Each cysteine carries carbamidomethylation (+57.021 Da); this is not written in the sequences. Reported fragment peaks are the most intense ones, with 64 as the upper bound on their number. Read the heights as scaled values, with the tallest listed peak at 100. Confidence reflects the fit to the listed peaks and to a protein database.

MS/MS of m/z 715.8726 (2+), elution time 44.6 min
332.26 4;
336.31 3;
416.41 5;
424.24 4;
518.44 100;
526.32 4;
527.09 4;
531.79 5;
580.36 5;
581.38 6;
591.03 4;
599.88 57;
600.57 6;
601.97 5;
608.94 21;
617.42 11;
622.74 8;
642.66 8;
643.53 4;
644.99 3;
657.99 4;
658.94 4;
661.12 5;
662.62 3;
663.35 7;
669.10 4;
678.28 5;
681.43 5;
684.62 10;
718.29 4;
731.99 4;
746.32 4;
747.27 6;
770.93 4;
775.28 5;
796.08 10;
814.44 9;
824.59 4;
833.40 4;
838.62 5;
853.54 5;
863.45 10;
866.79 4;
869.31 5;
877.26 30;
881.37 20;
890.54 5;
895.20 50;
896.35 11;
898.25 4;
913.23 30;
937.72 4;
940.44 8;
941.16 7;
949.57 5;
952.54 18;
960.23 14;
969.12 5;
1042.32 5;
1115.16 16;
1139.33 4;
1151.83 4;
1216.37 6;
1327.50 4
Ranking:
1. LTTYAM[Dioxidation]TVPFVR: very likely
PTMs: dioxidation on M6 | Elemental formula: C65H103N15O19S | Mass error: +2.2 ppm | Species: Mus musculus
What each peak is:
518.44	y4+
599.88	y10-H2O++
608.94	y10++
617.42	y5+
718.29	y6+
814.44	b7+
863.45	y7-H2O+
881.37	y7+
913.23	b8+
952.54	y8+

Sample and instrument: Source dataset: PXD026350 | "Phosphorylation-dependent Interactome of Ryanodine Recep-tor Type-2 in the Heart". Organism(s): Mus musculus. The study maps proteins that bind the cardiac ryanodine receptor RyR2 in mouse ventricles and asks how phosphorylation at serine 2814 changes these interactions. Wild-type ventricular lysates were pulled down with anti-RyR2 antibody, IgG isotype control or beads only. Parallel anti-RyR2 pull-downs were done from wild-type, S2814A (non-phosphorylatable) and S2814D (phosphomimetic) knock-in mice. The sample: material: heart ventricle lysate. Protease used: trypsin. MS2 spectra: CID, acquired on LTQ Orbitrap Discovery. Fragments were measured at unit resolution, so match them within 0.5 m/z.